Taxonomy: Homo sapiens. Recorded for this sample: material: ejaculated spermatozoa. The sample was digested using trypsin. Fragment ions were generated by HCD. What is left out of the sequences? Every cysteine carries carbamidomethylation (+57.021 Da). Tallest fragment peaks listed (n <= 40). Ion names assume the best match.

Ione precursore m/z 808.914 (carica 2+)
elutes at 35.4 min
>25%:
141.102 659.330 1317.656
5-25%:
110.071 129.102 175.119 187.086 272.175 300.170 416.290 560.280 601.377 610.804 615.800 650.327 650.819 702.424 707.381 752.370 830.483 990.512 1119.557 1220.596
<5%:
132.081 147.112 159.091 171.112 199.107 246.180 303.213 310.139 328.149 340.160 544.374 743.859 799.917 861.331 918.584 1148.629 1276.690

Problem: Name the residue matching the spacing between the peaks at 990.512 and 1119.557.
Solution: A gap of 129.045 fits glutamate (E), residue mass 129.043.

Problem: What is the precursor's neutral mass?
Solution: A neutral mass of 1615.813 Da follows from (m/z − 1.00728) × 2.

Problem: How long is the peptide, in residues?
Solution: 13 residues.

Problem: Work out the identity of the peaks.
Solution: 659.330 y11^2 | 1317.656 y11 | 272.175 a2 | 300.170 b2 | 175.119 y1 | 990.512 y8 | 752.370 y12^2 | 1119.557 y9 | 650.819 y11-17^2 | 650.327 y11-18^2 | 1220.596 y10 | 702.424 y6 | 610.804 y10^2 | 830.483 y7 | 601.377 y5 | 560.280 y9^2 | 310.139 internal PTE-18 | 159.091 W immonium | 171.112 internal PT-28 | 199.107 internal PT | 743.859 y12-17^2 | 328.149 internal PTE | 303.213 y2

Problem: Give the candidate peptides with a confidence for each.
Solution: IWPTECQTGQLKR - 0.99

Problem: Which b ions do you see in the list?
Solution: b2.

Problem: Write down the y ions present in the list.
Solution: y1, y2, y5, y6, y7, y8, y9, y10, y11 and y12.

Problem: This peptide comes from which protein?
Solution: Cilia- and flagella-associated protein 52 (CFAP52, Q8N1V2), residues 194 to 206.